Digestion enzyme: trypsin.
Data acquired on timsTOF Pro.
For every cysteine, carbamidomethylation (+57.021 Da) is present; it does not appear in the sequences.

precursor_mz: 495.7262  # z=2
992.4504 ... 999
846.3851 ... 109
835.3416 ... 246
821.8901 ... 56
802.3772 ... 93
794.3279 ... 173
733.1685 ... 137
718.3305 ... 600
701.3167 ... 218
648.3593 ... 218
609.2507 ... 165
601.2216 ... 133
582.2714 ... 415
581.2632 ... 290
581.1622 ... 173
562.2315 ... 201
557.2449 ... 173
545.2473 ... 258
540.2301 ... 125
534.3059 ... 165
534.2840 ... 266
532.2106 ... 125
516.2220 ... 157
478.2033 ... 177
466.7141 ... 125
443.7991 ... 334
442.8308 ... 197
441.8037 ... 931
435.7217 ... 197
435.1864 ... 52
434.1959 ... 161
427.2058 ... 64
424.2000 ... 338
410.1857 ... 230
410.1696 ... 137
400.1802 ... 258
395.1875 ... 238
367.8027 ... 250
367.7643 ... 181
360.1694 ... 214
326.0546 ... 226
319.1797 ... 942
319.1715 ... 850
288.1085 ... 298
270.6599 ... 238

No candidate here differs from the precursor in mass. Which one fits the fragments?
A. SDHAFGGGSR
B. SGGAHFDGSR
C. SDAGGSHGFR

B, peptide SGGAHFDGSR.

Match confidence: firm, 99%
Annotation:
* 319.1715 = y3
* 395.1875 = y7(2+)
* 410.1857 = b5
* 434.1959 = y4
* 557.2449 = b6
* 581.2632 = y5
* 718.3305 = y6
* 846.3851 = y8